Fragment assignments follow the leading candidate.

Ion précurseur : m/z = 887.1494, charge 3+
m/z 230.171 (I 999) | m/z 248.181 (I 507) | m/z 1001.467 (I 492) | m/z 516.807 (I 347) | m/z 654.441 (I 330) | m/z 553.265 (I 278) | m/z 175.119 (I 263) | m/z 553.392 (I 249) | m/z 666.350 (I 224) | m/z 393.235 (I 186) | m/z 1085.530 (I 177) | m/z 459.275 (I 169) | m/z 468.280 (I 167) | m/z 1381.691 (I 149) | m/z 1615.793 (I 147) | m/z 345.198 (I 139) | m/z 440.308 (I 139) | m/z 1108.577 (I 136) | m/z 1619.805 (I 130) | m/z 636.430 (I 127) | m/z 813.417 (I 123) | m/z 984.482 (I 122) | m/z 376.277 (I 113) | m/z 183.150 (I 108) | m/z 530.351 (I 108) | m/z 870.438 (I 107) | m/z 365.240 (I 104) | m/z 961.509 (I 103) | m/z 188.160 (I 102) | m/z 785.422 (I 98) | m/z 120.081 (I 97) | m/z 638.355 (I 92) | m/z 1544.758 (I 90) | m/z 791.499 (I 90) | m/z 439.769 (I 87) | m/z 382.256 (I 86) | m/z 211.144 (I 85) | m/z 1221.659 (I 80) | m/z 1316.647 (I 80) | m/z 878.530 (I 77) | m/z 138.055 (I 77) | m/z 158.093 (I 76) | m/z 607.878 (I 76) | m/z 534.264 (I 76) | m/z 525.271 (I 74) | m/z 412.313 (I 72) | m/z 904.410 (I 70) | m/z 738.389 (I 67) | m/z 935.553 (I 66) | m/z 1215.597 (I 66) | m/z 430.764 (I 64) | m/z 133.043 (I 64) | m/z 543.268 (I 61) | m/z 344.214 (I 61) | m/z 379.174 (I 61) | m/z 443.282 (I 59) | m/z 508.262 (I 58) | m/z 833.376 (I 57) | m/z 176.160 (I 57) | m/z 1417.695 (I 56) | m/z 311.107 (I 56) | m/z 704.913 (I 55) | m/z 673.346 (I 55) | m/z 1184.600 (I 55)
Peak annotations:
230.171 → whole tag
1001.467 → y(9)
516.807 → b(8)^2+
654.441 → b(4)
175.119 → y(1)
553.392 → b(3)
459.275 → b(7)-H2O^2+
468.280 → b(7)^2+
440.308 → b(2)
636.430 → b(4)-H2O
791.499 → b(5)
439.769 → b(6)^2+
1316.647 → y(12)
878.530 → b(6)
158.093 → y(1)-NH3
412.313 → a(2)
904.410 → y(8)
935.553 → b(7)
1215.597 → y(11)
430.764 → b(6)-H2O^2+
133.043 → C(cam) immonium
379.174 → internal HSGP
833.376 → y(7)
1417.695 → y(13)
673.346 → y(6)
Candidates, best first: {"[+229.1629]-PLLTHSGPPLTTTLPAC[+57.0215]C[+57.0215]GPIAR": "99%"}
Modifications: a TMT 6/10/11-plex tag on the N-terminus, carbamidomethylation on C17 and carbamidomethylation on C18
Monoisotopic mass: 2658.4189 Da
Cleavages seen: 15 of 22
Protein match: Sodium/hydrogen exchanger 6 (Slc9a6, A1L3P4)
Species: Mus musculus
Observed mass: 2658.426 Da

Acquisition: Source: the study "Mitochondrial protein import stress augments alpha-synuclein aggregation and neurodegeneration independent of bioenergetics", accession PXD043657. The sample originates from Mus musculus. Recorded for this sample: material: spinal cord, Triton X-100 insoluble fraction; extract: 0.5% Triton X-100 insoluble fraction. The proteins had been digested by trypsin. Data acquired on Orbitrap Fusion Lumos.